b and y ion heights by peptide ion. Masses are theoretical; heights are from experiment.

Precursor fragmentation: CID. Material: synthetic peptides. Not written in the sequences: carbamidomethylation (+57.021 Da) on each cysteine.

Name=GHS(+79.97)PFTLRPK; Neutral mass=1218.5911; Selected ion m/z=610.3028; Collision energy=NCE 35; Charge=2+
m/z (Th)|int|assignment
858.520|100.00|y7
513.351|60.99|y4
400.267|26.00|y3
195.088|25.00|b2
1025.518|25.00|y8
976.440|22.00|b8
362.086|20.00|b3
488.724|20.00|b8^2
244.166|18.99|y2
429.763|12.00|y7^2
820.339|11.00|b7
581.792|9.00|y9^2
537.250|4.00|b9^2
761.467|4.00|y6
381.237|3.00|y6^2
459.139|3.00|b4
707.255|3.00|b6
303.607|2.00|b5^2
614.398|2.00|y5
1073.493|2.00|b9
307.703|1.00|y5^2
//

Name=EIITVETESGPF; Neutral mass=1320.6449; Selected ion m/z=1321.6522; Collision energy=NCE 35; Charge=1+
m/z (Th)|int|assignment
915.467|100.00|b8
766.325|92.68|y7
1059.520|75.59|b10
1002.499|65.87|b9
966.441|63.43|y9
637.283|41.46|y6
786.424|31.71|b7
685.377|24.39|b6
1156.573|17.08|b11
865.394|14.64|y8
1079.526|14.64|y10
556.334|12.19|b5
407.193|4.88|y4
//

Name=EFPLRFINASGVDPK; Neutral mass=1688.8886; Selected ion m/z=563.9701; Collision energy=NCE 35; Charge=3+
m/z (Th)|int|assignment
544.798|100.00|b9^2
707.396|41.99|y13^2
723.872|24.00|b13^2
515.282|23.00|y5
787.394|18.01|y8
602.314|17.00|y6
244.166|13.00|y2
772.399|9.00|b14^2
673.352|8.00|y7
394.201|4.00|y8^2
658.870|4.00|y12^2
277.118|3.00|b2
458.261|3.00|y4
509.279|3.00|b8^2
524.277|3.00|y10^2
643.356|3.00|b5
301.661|2.00|y6^2
337.179|2.00|y7^2
359.193|2.00|y3
450.743|2.00|y9^2
452.258|2.00|b7^2
588.314|2.00|b10^2
616.825|2.00|b11^2
666.359|2.00|b12^2
790.425|2.00|b6
487.255|1.00|b4
780.930|1.00|y14^2
900.479|1.00|y9
//

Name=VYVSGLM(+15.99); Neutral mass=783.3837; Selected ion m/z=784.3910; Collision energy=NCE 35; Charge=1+
m/z (Th)|int|assignment
619.345|100.00|b6
423.191|56.01|y4
522.259|38.99|y5
336.159|13.00|y3
279.137|9.00|y2
506.261|7.00|b5
685.323|3.00|y6
263.139|2.00|b2
362.207|2.00|b3
449.239|2.00|b4
//